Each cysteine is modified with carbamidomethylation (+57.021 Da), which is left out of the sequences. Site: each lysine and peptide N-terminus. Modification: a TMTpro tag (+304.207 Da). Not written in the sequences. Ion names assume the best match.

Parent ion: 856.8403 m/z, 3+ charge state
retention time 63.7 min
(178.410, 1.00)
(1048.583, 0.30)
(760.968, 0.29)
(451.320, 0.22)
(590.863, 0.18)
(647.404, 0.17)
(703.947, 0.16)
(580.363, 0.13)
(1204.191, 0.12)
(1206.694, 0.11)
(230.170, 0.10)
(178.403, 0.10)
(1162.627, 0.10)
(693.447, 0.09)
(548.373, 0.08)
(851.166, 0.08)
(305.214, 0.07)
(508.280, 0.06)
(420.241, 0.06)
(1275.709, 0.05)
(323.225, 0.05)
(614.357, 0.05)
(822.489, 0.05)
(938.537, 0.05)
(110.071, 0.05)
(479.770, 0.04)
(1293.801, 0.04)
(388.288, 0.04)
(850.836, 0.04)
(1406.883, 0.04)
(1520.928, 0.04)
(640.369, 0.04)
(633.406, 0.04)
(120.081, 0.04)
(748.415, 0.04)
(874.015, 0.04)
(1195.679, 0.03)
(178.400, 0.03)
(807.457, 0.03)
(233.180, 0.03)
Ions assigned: 451.320 = y1, 580.363 = y2, 693.447 = y3, 822.489 = y4, 1048.583 = y6, 1162.627 = y7, 1275.709 = y8, 420.241 = b1, 748.415 = b4, 590.863 = b5 2+, 1293.801 = b6, 647.404 = b6 2+, 1406.883 = b7, 703.947 = b7 2+, 1520.928 = b8, 760.968 = b8 2+, 874.015 = b10 2+, 938.537 = b11 2+, 850.836 = prec-H2O 3+, 851.166 = prec-NH3 3+, 305.214 = cleaved tag
Ranking: {"DQSLKILNPEEIEK": "almost certain"}
Calculated monoisotopic mass: 2567.4992 Da
Cleavages seen: 10 of 13
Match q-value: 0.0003
Measured neutral mass: 2567.499 Da

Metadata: The biological source of the sample is Homo sapiens. Conditions of this sample: strain: HCT116; material: cell lysate; extract: soluble fraction after 48-58 °C heat gradient; multiplexed treatments: water control, O-acetyl-ADP-ribose, ADP-ribose, nicotinamide, NAD, AMP (1 mM each). Proteins were subjected to digestion with trypsin. Mass spectrometer Orbitrap Fusion Lumos, fragmentation HCD.